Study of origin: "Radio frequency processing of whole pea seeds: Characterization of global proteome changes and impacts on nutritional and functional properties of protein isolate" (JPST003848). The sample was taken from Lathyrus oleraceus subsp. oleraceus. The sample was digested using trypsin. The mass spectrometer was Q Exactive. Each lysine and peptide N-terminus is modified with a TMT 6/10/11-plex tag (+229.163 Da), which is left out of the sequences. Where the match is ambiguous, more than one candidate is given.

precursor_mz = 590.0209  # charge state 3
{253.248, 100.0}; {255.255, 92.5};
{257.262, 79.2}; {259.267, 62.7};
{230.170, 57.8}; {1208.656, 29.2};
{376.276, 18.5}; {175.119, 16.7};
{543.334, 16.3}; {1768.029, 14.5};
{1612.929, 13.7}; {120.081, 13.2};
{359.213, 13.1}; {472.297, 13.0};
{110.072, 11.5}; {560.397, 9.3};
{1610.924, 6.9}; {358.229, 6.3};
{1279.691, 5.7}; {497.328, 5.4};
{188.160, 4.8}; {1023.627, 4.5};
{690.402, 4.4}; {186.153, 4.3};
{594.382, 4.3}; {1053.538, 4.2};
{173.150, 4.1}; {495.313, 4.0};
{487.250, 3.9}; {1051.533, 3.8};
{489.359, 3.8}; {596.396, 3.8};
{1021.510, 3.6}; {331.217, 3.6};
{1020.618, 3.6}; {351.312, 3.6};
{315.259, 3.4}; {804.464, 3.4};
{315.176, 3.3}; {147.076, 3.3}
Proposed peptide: FKTEEDAIK, high
Mods: only the fixed ones
Elemental formula: C72[13C]12H137N14[15N]3O23
Theoretical neutral mass: 1767.0387 Da
Share of listed intensity explained: 21%
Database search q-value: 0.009
Order not shown by the fragments: F1-E4, E5-D6
What each peak is:
y1	376.276
y2	489.359
y3	560.397
y5	804.464
b6	1208.656
b7	1279.691
imm(F)	120.081
tag ion	230.170